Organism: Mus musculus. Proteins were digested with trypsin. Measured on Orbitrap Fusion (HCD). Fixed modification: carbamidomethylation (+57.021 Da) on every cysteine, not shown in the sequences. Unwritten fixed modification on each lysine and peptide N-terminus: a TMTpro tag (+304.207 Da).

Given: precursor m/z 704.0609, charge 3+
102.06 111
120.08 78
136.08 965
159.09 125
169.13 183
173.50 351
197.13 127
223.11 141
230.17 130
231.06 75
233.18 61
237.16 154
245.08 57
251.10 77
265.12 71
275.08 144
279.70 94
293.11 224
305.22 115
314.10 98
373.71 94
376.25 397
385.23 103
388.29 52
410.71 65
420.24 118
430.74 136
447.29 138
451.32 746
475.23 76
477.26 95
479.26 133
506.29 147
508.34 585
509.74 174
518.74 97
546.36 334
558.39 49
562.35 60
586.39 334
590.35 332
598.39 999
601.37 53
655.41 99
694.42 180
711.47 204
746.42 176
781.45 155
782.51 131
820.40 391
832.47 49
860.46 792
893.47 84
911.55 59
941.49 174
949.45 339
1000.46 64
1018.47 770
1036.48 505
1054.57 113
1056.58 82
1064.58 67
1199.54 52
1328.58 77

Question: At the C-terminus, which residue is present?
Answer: Lysine [K].

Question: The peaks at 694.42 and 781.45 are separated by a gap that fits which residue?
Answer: Spacing 87.03 -> serine (S), residue mass 87.03.

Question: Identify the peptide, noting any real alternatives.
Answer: APICNPVLCSWGK [probable, 90%]

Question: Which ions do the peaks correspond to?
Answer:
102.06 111 n/a
120.08 78 n/a
136.08 965 n/a
159.09 125 imm. W
169.13 183 n/a
173.50 351 n/a
197.13 127 n/a
223.11 141 n/a
230.17 130 n/a
231.06 75 n/a
233.18 61 n/a
237.16 154 n/a
245.08 57 n/a
251.10 77 n/a
265.12 71 n/a
275.08 144 n/a
279.70 94 n/a
293.11 224 n/a
305.22 115 intact tag
314.10 98 n/a
373.71 94 n/a
376.25 397 b1
385.23 103 n/a
388.29 52 n/a
410.71 65 n/a
420.24 118 n/a
430.74 136 n/a
447.29 138 n/a
451.32 746 y1
475.23 76 n/a
477.26 95 n/a
479.26 133 n/a
506.29 147 n/a
508.34 585 y2
509.74 174 n/a
518.74 97 n/a
546.36 334 n/a
558.39 49 a3
562.35 60 n/a
586.39 334 b3
590.35 332 n/a
598.39 999 n/a
601.37 53 n/a
655.41 99 n/a
694.42 180 y3
711.47 204 n/a
746.42 176 b4
781.45 155 y4
782.51 131 n/a
820.40 391 n/a
832.47 49 a5
860.46 792 b5
893.47 84 n/a
911.55 59 n/a
941.49 174 y5
949.45 339 n/a
1000.46 64 n/a
1018.47 770 n/a
1036.48 505 n/a
1054.57 113 y6
1056.58 82 b7
1064.58 67 n/a
1199.54 52 n/a
1328.58 77 n/a

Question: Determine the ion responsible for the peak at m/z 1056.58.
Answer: The ion observed at m/z 1056.58 is b7. It represents the first 7 residues (APICNPV), charge 1+.

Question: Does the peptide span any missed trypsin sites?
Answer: There are none.

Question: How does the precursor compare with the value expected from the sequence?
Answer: Against the calculated m/z of 704.0526, the error is +11.8 ppm.